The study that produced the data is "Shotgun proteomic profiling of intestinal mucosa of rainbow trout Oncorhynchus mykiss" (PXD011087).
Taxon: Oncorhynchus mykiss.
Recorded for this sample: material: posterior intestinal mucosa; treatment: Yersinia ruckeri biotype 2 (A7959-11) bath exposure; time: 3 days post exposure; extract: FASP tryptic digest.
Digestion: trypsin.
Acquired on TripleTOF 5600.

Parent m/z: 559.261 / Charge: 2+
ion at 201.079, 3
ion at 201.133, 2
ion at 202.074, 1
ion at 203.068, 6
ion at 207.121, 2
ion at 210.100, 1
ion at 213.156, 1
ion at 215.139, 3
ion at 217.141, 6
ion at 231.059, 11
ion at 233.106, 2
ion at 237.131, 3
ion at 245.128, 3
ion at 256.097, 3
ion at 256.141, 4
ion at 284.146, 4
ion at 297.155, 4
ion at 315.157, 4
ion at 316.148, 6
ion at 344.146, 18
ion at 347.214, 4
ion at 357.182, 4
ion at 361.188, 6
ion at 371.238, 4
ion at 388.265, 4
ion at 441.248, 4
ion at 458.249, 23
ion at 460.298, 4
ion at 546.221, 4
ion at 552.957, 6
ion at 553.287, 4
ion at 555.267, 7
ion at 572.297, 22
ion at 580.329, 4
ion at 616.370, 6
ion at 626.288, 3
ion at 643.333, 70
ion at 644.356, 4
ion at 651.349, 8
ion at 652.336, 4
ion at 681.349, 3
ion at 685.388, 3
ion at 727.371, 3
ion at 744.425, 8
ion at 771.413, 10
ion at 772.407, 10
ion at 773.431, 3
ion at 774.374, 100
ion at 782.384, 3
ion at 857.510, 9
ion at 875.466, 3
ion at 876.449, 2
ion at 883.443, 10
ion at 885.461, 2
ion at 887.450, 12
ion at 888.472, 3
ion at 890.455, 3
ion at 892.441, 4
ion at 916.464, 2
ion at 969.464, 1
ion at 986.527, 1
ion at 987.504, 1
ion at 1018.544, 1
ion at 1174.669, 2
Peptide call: DDIMANPWR
Estimated probability: 0.99
Calculated mass: 1116.5022 Da | Explained intensity: 58% | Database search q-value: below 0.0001
Assigned peaks:
203.068	a2
231.059	b2
316.148	a3
344.146	b3
458.249	y3
546.221	b5
555.267	y4-NH3
572.297	y4
643.333	y5
774.374	y6
887.450	y7